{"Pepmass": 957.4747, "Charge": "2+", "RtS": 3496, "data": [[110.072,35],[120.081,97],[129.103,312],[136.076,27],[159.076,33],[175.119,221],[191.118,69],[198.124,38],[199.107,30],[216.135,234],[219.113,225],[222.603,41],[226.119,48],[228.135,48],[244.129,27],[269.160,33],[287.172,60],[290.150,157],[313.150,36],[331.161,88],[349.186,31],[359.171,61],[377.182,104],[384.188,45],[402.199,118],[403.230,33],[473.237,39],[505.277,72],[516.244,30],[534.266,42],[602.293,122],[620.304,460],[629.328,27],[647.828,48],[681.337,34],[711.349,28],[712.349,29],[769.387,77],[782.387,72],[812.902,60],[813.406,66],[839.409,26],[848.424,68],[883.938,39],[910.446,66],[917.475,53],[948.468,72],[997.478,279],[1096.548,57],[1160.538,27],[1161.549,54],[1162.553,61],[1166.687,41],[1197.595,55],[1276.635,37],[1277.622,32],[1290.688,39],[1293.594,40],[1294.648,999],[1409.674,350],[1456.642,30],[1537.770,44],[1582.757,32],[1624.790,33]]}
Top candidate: FAASKDPTVSQTFMLDR (prob. 99%)
Modifications: none
Calculated mass: 1912.9353 Da
Share of listed intensity explained: 82%
Backbone bonds with an ion: 16 of 16
Protein match: General transcription factor 3C polypeptide 4 (GTF3C4, Q9UKN8)
Position in protein: 133-149
Neutral mass: 1912.935 Da
Residues whose order the peaks leave open: none
Fragment matches: y1 (175.119); y3 (403.230); y4 (534.266); y5 (681.337); y6 (782.387); y7 (910.446); y8 (997.478); y9 (1096.548); y10 (1197.595); y11 (1294.648); y11^2+ (647.828); y12 (1409.674); y13 (1537.770); y13^2+ (769.387); y15^2+ (848.424); y16^2+ (883.938); b2 (219.113); b3 (290.150); b4 (377.182); b5 (505.277); b6 (620.304); b9 (917.475); b15^2+ (812.902); y11-H2O (1276.635); y11-NH3 (1277.622); b4-H2O (359.171); b6-H2O (602.293); a2 (191.118); a4 (349.186); prec-H2O^2+ (948.468); internal AS (159.076); internal SK-H2O (198.124); internal PT (199.107); internal SK (216.135); internal KD (244.129); internal ASK-H2O (269.160); internal ASK (287.172); internal SKD-H2O (313.150); internal SKD (331.161); internal ASKD (402.199); imm(F) (120.081); b15^2+ isotope (813.406)

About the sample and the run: The sample was prepared from Homo sapiens. Sample conditions: material: bladder tissue; method: LC-MS/MS, Q Exactive HF. Proteins were subjected to digestion with trypsin. The spectra were recorded with HCD fragmentation.